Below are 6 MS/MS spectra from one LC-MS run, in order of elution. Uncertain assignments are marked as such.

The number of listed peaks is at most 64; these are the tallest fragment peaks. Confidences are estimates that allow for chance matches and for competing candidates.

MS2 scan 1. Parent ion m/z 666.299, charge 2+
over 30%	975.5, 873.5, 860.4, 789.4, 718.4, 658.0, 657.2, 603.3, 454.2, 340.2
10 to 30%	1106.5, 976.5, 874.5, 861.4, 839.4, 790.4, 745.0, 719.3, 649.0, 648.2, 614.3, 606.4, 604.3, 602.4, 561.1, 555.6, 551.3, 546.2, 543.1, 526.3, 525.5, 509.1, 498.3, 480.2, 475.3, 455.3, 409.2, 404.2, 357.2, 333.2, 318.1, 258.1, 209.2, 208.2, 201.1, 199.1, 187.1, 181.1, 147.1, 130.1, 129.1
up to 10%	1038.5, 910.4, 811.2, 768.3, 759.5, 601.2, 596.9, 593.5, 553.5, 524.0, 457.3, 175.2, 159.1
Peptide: QPMN[Deamidated]AADGAAAGEK
P(correct): 98%
Lower-ranked matches: n/a
Bond coverage: 12 of 13; From protein: Amino acid transporter heavy chain SLC3A2 (Slc3a2, P10852); Residues: 22-35
Assigned peaks: 657.2 (prec-H2O++) | 789.4 (y9) | 603.3 (y7) | 860.4 (y10) | 454.2 (b4-H2O) | 975.5 (y11) | 718.4 (y8) | 340.2 (b3-NH3) | 333.2 (y3) | 1106.5 (y12) | 208.2 (b2-H2O) | 404.2 (y4) | 790.4 (y9 13C) | 147.1 (y1) | 455.3 (b4-H2O 13C) | 976.5 (y11 13C) | 357.2 (b3) | 475.3 (y5) | 129.1 (y1-H2O) | 719.3 (y8 13C) | 614.3 (b6) | 526.3 (b5-NH3) | 839.4 (b9-H2O) | 861.4 (y10 13C) | 604.3 (y7 13C) | 546.2 (y6) | 602.4 (y13++) | 457.3 (y5-H2O) | 768.3 (b8-H2O) | 910.4 (b10-H2O) | 1038.5 (b12-H2O)

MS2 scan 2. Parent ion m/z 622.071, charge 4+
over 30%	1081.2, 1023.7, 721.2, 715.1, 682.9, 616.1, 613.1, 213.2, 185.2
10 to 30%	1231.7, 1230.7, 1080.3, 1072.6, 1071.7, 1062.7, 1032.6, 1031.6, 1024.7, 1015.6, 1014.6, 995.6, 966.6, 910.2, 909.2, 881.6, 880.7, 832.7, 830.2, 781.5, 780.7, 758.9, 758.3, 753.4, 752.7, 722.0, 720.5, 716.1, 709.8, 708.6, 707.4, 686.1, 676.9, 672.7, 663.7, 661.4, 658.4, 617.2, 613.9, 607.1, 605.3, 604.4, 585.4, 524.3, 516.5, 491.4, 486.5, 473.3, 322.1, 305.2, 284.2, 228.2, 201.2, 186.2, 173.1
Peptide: LVINGGN[Deamidated]GTVEDRKPSELNGEASK
P(correct): 25%
Lower-ranked matches: LVINGGNGTVEDRKPSELN[Deamidated]GEASK (prob. 25%); LVINGGNGTVEDR[Deamidated]KPSELNGEASK (prob. 5%); LVIN[Deamidated]GGNGTVEDRKPSELNGEASK (prob. 5%)
These differ only in where the modification sits.
Assigned peaks (top candidate): 185.2 (a2) | 213.2 (b2) | 1023.7 (y20++) | 682.9 (y20+++) | 473.3 (y5-H2O) | 909.2 (y17++) | 830.2 (y15++) | 658.4 (y12++) | 880.7 (y16++) | 780.7 (y14++ or b23+++) | 966.6 (y18++) | 491.4 (y5) | 1031.6 (y10) | 663.7 (b13++ or y19+++) | 305.2 (y3) | 516.5 (y10++) | 1032.6 (y10 13C)

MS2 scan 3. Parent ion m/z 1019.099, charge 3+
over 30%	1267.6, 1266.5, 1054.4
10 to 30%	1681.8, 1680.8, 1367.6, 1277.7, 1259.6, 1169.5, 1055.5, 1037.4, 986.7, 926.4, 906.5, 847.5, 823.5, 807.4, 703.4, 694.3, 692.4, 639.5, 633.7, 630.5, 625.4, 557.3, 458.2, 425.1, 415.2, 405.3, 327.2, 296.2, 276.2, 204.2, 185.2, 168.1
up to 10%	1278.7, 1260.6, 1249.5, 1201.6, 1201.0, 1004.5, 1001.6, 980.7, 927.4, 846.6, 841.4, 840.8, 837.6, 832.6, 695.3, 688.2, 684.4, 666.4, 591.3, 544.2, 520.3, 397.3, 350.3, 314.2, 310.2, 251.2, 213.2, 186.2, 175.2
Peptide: S[Phospho]QEMVHLVNKEPSETPDQCMTADETR
P(correct): 95%
Lower-ranked matches: n/a
Bond coverage: 16 of 25; From protein: CD44 antigen (Cd44, P15379); Residues: 742-767
Assigned peaks: 1266.5 (y11) | 1267.6 (y11 13C) | 1054.4 (y9) | 1680.8 (y15) | 926.4 (y8) | 906.5 (b8-H3PO4) | 694.3 (b6-H3PO4) | 405.3 (y3) | 327.2 (b3-H3PO4) | 807.4 (b7-H3PO4) | 1367.6 (y12) | 823.5 (y7) | 639.5 (b11-H3PO4++) | 1169.5 (y10) | 692.4 (y6) | 458.2 (b4-H3PO4) | 1681.8 (y15 13C) | 633.7 (y11++) | 1037.4 (y9-NH3) | 276.2 (y2) | 425.1 (b3) | 1259.6 (b22-H2O++) | 986.7 (prec-H3PO4+++) | 557.3 (b5-H3PO4) | 296.2 (b2 or y5++) | 1277.7 (b11-H3PO4) | 1055.5 (y9 13C) | 1001.6 (b17++) | 840.8 (y15++) | 684.4 (y12++) | 591.3 (y5) | 1201.0 (y21++) | 175.2 (y1) | 846.6 (b15-H3PO4++) | 927.4 (y8 13C) | 1004.5 (b8) | 695.3 (b6-H3PO4 13C) | 520.3 (y4) | 1249.5 (y11-NH3) | 1278.7 (b11-H3PO4 13C) | 213.2 (b3++)

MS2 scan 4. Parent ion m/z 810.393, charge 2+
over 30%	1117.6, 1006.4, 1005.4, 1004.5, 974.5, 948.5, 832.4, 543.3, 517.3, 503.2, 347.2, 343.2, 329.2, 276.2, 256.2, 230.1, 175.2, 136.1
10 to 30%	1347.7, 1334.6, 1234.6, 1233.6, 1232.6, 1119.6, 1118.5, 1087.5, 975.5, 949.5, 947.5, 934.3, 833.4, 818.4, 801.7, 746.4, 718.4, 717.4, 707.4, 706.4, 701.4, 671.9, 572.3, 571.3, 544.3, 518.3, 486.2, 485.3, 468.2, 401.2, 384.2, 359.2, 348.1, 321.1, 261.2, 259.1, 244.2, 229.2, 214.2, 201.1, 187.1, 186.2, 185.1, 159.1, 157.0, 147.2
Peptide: no confident match

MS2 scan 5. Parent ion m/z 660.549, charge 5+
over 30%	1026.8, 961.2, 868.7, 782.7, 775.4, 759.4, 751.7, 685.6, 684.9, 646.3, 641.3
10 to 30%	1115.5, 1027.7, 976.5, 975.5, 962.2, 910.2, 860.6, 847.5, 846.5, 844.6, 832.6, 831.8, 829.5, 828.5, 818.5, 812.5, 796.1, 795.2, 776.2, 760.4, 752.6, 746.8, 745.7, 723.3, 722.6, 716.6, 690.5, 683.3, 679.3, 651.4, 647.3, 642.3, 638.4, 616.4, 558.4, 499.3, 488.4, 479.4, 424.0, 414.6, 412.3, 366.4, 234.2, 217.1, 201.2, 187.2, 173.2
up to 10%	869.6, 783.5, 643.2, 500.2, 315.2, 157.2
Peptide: QRVDFLSEASIMGQFSHHNIIRLEGVVSK isolated at M+1
P(correct): 85%
Lower-ranked matches: QRVDFLSEASIMGQFSHHN[Deamidated]IIRLEGVVSK (prob. 10%)
The extra dalton could be deamidation or an isotope peak.
Bond coverage: 11 of 28; From protein: Ephrin type-A receptor 2 (Epha2, Q03145); Residues: 657-685
Assigned peaks (top candidate): 684.9 (y18+++) | 751.7 (y20+++ or y13++) | 641.3 (y17+++) | 961.2 (y17++) | 646.3 (b5) | 1026.8 (y18++) | 775.4 (y21+++) | 759.4 (b6) | 868.7 (y15++) | 795.2 (y14++) | 499.3 (b4) | 828.5 (b7-H2O) | 722.6 (y19+++) | 217.1 (y2-NH3 or y4++) | 975.5 (b8) | 647.3 (b5 13C) | 846.5 (b7) | 234.2 (y2) | 760.4 (b6 13C) | 366.4 (y7++ or b3-H2O) | 1115.5 (b10-H2O) | 976.5 (b8 13C) | 488.4 (b8++) | 424.0 (b7++) | 500.2 (b4 13C) | 315.2 (y3-H2O)

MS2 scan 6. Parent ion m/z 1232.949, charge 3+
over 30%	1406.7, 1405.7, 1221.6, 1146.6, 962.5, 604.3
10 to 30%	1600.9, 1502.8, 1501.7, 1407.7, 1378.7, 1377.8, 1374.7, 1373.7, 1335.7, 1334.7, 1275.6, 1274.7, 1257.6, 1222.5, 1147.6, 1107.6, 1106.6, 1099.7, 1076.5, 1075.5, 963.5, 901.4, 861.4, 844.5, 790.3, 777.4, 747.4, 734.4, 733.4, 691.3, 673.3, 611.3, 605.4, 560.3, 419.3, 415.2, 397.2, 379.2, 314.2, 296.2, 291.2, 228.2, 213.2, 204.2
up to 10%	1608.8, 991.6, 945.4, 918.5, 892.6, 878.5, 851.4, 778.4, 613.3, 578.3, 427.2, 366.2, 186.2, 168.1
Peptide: RTEGFSVTLDDLAPDTTYLVQVQALTQEGQGAGSK isolated at M+1
P(correct): 85%
Lower-ranked matches: n/a
Bond coverage: 20 of 34; From protein: Ephrin type-A receptor 2 (Epha2, Q03145); Residues: 487-521
Assigned peaks: 1405.7 (b13) | 1406.7 (b13 13C) | 962.5 (y10) | 604.3 (y7) | 1221.6 (b11) | 1146.6 (y12) | 1075.5 (y11) | 733.4 (y8) | 861.4 (y9) | 419.3 (y5) | 1274.7 (y13) | 1334.7 (b12) | 1106.6 (b10) | 1222.5 (b11 13C) | 777.4 (b7) | 963.5 (y10 13C) | 1373.7 (y14) | 1501.7 (y15) | 291.2 (y3) | 734.4 (y8 13C) | 1076.5 (y11 13C) | 1147.6 (y12 13C) | 1257.6 (y13-NH3) | 605.4 (y7 13C) | 1600.9 (y16) | 1335.7 (b12 13C) | 1374.7 (y14 13C) | 296.2 (b5++) | 1107.6 (b10 13C) | 611.3 (b11++) | 991.6 (b9) | 427.2 (b4-NH3) | 945.4 (y10-NH3) | 878.5 (b8) | 778.4 (b7 13C)

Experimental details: Sample source (organism): Mus musculus. Experimental condition: material: pancreatic cancer cells; genotype: wild type (parental); extract: cell surface biotinylation enrichment. Digest: trypsin. Fragmentation was carried out by HCD, with Orbitrap Fusion Lumos as the instrument. Fragments were measured at unit resolution, so match them within 0.5 m/z.